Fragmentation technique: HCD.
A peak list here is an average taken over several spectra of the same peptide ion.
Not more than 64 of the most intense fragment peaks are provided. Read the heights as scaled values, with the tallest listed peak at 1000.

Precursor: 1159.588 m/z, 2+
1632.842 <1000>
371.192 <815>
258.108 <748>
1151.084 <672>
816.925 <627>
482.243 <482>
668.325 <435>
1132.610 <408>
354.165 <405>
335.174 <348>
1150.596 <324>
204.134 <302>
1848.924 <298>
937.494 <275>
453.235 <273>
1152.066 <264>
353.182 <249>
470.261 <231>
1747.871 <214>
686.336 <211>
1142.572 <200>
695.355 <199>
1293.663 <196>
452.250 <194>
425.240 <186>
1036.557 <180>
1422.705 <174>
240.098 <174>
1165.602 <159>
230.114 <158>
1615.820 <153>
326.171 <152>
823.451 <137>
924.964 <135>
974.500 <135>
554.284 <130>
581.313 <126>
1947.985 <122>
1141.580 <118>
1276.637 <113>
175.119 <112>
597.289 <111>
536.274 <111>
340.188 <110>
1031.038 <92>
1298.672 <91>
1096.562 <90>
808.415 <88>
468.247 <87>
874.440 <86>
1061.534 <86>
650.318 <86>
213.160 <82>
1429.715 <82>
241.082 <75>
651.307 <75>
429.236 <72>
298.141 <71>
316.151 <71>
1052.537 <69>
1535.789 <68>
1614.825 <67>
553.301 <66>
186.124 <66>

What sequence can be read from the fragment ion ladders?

The precursor sits at m/z 1159.588 with charge 2+, so the neutral mass is 2317.161 Da.

From a start of water plus a proton (19.018), the y ions read from the C-terminal end:
y2 204.134: +185.116 = maybe G + K; order not shown
y3 335.174: +131.040 = M
y4 482.243: +147.069 = F
y5 581.313: +99.070 = V
y6 695.355: +114.042 = N
y7 823.451: +128.096 = K
y8 937.494: +114.043 = N
y9 1036.557: +99.063 = V
y10 1165.602: +129.045 = E
y11 1293.663: +128.061 = Q
y12 1422.705: +129.042 = E
y13 1535.789: +113.084 = L/I
y14 1632.842: +97.053 = P
y15 1747.871: +115.029 = D
y16 1848.924: +101.053 = T
y17 1947.985: +99.061 = V
Subtracting the last y ion from MH+: 370.18 = unidentified residues

Stepping through the b ions from the N-terminus, beginning from a proton (1.007):
b2 258.108: +257.101 = maybe A + W, or E + Q; order not shown
b3 371.192: +113.084 = L/I
b4 470.261: +99.069 = V
b6 686.336: +216.075 = maybe C + L/I, or D + T, or E + S; order not shown

That gives [gap 257.101]LVTDPLEQEVNKNVFM[gap 185.116]; these steps do not settle the rest. Leu and Ile weigh the same, so both are written L.

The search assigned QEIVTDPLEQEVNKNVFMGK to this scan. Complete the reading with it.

257.101 Da is QE, whose residues add up to 257.101.
185.116 Da is GK, whose residues add up to 185.116.
Whole peptide: calculated 2317.162 Da, measured 2317.161.

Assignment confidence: 0.99
Labelled peaks:
- y2-H2O, 186.124
- y2, 204.134
- int(IV), 213.160
- a2, 230.114
- b2-H2O, 240.098
- b2-NH3, 241.082
- b2, 258.108
- int(VTD-H2O), 298.141
- int(VTD), 316.151
- int(DPL), 326.171
- y3, 335.174
- int(PLE), 340.188
- b3-H2O, 353.182
- b3-NH3, 354.165
- b3, 371.192
- int(IVTD), 429.236
- b4-H2O, 452.250
- b4-NH3, 453.235
- int(PLEQ), 468.247
- b4, 470.261
- y4, 482.243
- b5-H2O, 553.301
- b5-NH3, 554.284
- y5, 581.313
- int(PLEQE), 597.289
- b6-H2O, 668.325
- b6, 686.336
- y6, 695.355
- y14-NH3²⁺, 808.415
- y14²⁺, 816.925
- y7, 823.451
- y15²⁺, 874.440
- y16²⁺, 924.964
- y8, 937.494
- y17²⁺, 974.500
- y18²⁺, 1031.038
- y9, 1036.557
- prec-NH3²⁺, 1151.084
- y10, 1165.602
- y11-NH3, 1276.637
- y11, 1293.663
- y12, 1422.705
- y13, 1535.789
- y14-H2O, 1614.825
- y14-NH3, 1615.820
- y14, 1632.842
- y15, 1747.871
- y16, 1848.924
- y17, 1947.985